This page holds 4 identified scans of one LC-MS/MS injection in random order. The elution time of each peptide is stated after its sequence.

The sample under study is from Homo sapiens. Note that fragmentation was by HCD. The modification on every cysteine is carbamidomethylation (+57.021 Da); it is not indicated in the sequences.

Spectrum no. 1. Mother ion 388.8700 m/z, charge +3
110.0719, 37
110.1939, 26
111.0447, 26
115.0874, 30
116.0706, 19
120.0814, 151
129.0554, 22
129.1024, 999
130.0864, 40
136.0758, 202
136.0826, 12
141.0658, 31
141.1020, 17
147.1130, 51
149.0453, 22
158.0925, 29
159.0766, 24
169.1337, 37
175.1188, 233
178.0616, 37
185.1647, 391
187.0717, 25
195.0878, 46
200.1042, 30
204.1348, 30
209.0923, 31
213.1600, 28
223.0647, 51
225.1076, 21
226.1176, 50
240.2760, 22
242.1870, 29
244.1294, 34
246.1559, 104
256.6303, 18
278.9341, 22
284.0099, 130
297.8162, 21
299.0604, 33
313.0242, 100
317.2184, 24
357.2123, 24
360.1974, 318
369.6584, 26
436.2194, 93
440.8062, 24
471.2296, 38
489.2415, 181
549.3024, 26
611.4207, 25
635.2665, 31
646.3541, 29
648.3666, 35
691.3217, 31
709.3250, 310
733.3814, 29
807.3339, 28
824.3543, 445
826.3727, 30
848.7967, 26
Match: VIKDGYENAR 0.90
Peak assignments: [(136.0758, "imm. Y"), (158.0925, "y1-NH3"), (175.1188, "y1"), (185.1647, "a2"), (213.1600, "b2"), (242.1870, "internal-IK"), (244.1294, "internal-KD"), (246.1559, "y2"), (357.2123, "internal-IKD"), (360.1974, "y3"), (471.2296, "y4-H2O"), (489.2415, "y4"), (691.3217, "y6-H2O"), (709.3250, "y6"), (807.3339, "y7-NH3"), (824.3543, "y7")]
tR = 29.5 min

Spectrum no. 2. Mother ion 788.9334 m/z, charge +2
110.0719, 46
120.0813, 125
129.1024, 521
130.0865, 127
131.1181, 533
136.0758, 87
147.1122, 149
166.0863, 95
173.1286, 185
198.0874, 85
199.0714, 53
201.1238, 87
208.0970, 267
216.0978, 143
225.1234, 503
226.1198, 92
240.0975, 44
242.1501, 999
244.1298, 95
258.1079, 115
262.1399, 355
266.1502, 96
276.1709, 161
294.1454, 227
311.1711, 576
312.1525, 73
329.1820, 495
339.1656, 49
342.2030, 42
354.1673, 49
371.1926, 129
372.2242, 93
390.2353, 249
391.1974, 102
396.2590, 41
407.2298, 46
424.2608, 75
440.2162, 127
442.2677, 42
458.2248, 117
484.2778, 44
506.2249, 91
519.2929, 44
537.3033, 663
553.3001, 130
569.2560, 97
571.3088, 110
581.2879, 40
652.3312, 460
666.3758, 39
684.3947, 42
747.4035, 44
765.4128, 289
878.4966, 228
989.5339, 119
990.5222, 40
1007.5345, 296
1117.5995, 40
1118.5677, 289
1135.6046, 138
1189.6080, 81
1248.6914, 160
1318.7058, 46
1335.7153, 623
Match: IQSLQELLDFKDK 0.99
Peak assignments: [(120.0813, "imm. F"), (129.1024, "y1-H2O"), (130.0865, "y1-NH3"), (147.1122, "y1"), (173.1286, "internal-SL-CO"), (198.0874, "internal-QS-H2O"), (201.1238, "internal-SL"), (216.0978, "internal-QS"), (225.1234, "b2-NH3"), (240.0975, "internal-QE-H2O"), (242.1501, "b2"), (244.1298, "y2-H2O"), (258.1079, "internal-QE"), (262.1399, "y2"), (276.1709, "internal-FK"), (311.1711, "b3-H2O"), (312.1525, "b3-NH3"), (329.1820, "b3"), (342.2030, "internal-LLD"), (371.1926, "internal-LQE"), (372.2242, "y3-H2O"), (390.2353, "y3"), (391.1974, "internal-DFK"), (424.2608, "b4-H2O"), (442.2677, "b4"), (458.2248, "internal-SLQE"), (484.2778, "internal-LQEL"), (506.2249, "internal-DFKD"), (519.2929, "y4-H2O"), (537.3033, "y4"), (553.3001, "b5-NH3"), (652.3312, "y5"), (747.4035, "y6-H2O"), (765.4128, "y6"), (878.4966, "y7"), (989.5339, "y8-H2O"), (990.5222, "y8-NH3"), (1007.5345, "y8"), (1117.5995, "y9-H2O"), (1118.5677, "y9-NH3"), (1135.6046, "y9"), (1248.6914, "y10"), (1335.7153, "y11")]
tR = 55.5 min

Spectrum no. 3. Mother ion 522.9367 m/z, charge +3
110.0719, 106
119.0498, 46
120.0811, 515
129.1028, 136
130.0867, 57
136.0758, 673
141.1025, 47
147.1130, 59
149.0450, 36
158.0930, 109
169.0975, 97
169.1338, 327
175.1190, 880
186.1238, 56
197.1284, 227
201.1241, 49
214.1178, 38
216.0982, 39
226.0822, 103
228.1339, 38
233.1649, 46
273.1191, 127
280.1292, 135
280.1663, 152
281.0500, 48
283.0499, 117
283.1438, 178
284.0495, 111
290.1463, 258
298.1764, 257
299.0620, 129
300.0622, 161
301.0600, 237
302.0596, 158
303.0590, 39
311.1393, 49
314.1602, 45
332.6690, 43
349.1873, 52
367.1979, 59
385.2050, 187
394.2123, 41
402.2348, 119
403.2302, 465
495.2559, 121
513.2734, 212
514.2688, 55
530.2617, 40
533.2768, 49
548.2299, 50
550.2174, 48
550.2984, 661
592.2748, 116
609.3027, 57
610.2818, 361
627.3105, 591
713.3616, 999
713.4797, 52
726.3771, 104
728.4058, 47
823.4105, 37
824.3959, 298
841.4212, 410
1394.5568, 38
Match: PVTSQNVQYFLDR 0.99
Peak assignments: [(120.0811, "imm. F"), (136.0758, "imm. Y"), (158.0930, "y1-NH3"), (169.1338, "a2"), (175.1190, "y1"), (186.1238, "internal-NV-CO"), (197.1284, "b2"), (201.1241, "internal-VT"), (214.1178, "internal-NV"), (216.0982, "internal-SQ"), (228.1339, "internal-VQ"), (273.1191, "y2-NH3"), (280.1663, "b3-H2O"), (283.1438, "internal-YF-CO"), (290.1463, "y2"), (298.1764, "b3"), (311.1393, "internal-YF"), (367.1979, "b4-H2O"), (385.2050, "b4"), (403.2302, "y3"), (495.2559, "b5-H2O"), (533.2768, "y4-NH3"), (550.2984, "y4"), (609.3027, "b6-H2O"), (610.2818, "b6-NH3"), (627.3105, "b6"), (713.3616, "y5"), (726.3771, "b7"), (823.4105, "y6-H2O"), (824.3959, "y6-NH3"), (841.4212, "y6")]
tR = 50.0 min

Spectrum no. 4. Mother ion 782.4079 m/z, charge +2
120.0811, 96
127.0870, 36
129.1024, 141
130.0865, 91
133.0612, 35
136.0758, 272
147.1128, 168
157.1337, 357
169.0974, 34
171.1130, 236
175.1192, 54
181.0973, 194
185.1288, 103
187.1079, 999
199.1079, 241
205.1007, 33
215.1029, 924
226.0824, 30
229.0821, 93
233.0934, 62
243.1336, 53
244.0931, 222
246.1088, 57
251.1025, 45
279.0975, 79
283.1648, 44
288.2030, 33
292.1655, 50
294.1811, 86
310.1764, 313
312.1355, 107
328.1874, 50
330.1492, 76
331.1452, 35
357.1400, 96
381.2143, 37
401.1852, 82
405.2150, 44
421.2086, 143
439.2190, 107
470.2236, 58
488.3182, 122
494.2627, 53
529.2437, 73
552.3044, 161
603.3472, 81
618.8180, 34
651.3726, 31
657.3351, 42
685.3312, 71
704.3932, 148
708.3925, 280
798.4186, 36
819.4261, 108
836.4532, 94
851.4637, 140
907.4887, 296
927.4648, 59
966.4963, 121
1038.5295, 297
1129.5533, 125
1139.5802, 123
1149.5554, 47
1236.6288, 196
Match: DVIPTMAQGVIEYK 0.99
Peak assignments: [(129.1024, "y1-H2O"), (130.0865, "y1-NH3"), (136.0758, "imm. Y"), (147.1128, "y1"), (171.1130, "internal-PT-CO"), (181.0973, "internal-PT-H2O"), (187.1079, "a2"), (199.1079, "internal-PT"), (205.1007, "internal-TM-CO"), (215.1029, "b2"), (233.0934, "internal-TM"), (243.1336, "internal-IE"), (292.1655, "y2-H2O"), (310.1764, "y2"), (312.1355, "internal-PTM-H2O"), (328.1874, "b3"), (330.1492, "internal-PTM"), (331.1452, "internal-MAQ"), (401.1852, "internal-PTMA"), (421.2086, "y3-H2O"), (439.2190, "y3"), (529.2437, "internal-PTMAQ"), (552.3044, "y4"), (618.8180, "y11^2"), (651.3726, "y5"), (708.3925, "y6"), (819.4261, "y7-NH3"), (836.4532, "y7"), (907.4887, "y8"), (1038.5295, "y9"), (1139.5802, "y10"), (1236.6288, "y11")]
tR = 52.7 min